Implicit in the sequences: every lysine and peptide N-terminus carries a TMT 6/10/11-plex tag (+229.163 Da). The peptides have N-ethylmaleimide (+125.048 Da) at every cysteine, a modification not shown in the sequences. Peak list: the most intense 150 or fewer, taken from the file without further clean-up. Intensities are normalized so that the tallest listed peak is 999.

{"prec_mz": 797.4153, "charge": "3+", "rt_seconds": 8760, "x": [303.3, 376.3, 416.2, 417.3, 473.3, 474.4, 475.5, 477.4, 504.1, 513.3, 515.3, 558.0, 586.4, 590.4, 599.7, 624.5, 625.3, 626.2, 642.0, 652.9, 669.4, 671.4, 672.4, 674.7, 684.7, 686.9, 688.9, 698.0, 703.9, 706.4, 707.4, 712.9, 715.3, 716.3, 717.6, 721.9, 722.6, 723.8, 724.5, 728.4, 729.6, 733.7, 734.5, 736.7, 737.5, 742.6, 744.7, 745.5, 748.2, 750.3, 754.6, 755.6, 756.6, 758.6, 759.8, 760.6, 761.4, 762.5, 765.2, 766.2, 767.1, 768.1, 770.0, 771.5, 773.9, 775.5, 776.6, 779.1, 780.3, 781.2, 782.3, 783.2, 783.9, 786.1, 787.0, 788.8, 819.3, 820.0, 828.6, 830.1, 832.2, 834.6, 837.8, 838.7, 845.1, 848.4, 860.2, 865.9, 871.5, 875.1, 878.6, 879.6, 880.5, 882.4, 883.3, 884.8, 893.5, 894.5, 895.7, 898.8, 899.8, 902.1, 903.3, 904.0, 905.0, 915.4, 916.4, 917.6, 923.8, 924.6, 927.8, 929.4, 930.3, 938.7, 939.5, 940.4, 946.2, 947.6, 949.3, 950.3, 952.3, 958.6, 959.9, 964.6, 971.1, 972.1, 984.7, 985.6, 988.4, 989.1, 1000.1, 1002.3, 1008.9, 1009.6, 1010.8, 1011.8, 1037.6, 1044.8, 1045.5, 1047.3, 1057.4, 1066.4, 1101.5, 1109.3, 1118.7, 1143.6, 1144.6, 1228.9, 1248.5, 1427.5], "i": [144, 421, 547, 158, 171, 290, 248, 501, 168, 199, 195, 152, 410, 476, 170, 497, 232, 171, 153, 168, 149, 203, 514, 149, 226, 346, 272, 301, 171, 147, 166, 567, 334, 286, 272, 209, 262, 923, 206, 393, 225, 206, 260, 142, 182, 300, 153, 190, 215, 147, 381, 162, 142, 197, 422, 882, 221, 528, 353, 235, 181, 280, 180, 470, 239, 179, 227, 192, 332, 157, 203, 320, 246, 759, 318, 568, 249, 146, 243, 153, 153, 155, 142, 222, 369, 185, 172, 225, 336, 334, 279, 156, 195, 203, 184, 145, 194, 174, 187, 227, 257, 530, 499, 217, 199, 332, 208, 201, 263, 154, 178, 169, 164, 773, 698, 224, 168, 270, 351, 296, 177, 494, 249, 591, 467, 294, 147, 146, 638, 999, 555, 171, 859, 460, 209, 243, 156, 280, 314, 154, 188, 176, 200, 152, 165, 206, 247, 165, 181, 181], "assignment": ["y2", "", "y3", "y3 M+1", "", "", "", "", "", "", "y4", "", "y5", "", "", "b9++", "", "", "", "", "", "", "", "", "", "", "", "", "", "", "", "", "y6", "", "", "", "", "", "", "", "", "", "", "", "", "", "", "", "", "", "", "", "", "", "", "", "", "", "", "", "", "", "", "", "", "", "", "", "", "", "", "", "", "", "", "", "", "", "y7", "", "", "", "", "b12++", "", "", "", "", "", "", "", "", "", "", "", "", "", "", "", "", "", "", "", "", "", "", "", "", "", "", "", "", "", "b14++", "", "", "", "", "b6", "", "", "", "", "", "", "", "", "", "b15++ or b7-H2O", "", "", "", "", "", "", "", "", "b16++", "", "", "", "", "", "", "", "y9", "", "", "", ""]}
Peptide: DYQEIAGQLSCLEAVLQR
Certainty: very likely
Theoretical neutral mass: 2389.2151 Da | Precursor error: +3.8 ppm | Source protein: Protein PML (Pml, Q60953) | Residues whose order the peaks leave open: D1-A6, G7-L9, S10-C11, Q17-R18

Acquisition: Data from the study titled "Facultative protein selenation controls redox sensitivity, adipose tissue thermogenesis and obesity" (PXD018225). Sample species: Mus musculus. Cleaved with trypsin. Instrument: LTQ Orbitrap Velos; fragmentation: CID. The fragment scans are low resolution (about ±0.5 m/z).